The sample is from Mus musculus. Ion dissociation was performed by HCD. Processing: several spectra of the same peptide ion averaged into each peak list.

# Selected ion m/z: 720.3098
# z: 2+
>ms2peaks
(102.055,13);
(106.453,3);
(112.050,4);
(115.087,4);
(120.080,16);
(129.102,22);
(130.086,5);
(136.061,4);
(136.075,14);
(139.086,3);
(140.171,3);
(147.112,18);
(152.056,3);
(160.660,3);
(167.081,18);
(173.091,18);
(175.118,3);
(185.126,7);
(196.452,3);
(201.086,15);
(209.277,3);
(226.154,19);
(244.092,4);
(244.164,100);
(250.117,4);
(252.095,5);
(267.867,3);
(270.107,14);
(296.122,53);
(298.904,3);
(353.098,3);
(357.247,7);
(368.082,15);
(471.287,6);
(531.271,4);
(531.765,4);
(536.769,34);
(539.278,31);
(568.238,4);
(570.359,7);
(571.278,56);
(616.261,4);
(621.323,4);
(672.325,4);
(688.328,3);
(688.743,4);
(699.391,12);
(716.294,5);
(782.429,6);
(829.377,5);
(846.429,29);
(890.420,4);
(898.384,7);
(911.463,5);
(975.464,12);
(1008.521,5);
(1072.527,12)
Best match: AES(+79.97)PEM(+15.99)EVNLPK [almost certain, 99%]
Mods: phosphorylation on S3 and oxidation on M6; Elemental formula: C57H95N14O25PS; Theoretical neutral mass: 1438.6051 Da; Matched intensity: 63%
Peaks accounted for: {"y2": 244.16, "y10-H3PO4²⁺": 571.28, "y9²⁺": 536.77, "y7": 846.43, "y1-H2O": 129.10, "y2-H2O": 226.15, "y1": 147.11, "a2": 173.09, "b2": 201.09, "b3": 368.08, "b3-H3PO4": 270.11, "immonium E": 102.06, "y6": 699.39, "y9": 1072.53, "y8": 975.46, "y3": 357.25, "y5": 570.36, "y4": 471.29, "y7-CH4SO": 782.43, "y9-CH4SO": 1008.52, "y1-NH3": 130.09, "internal-PEM(+15.99)EVN": 716.29}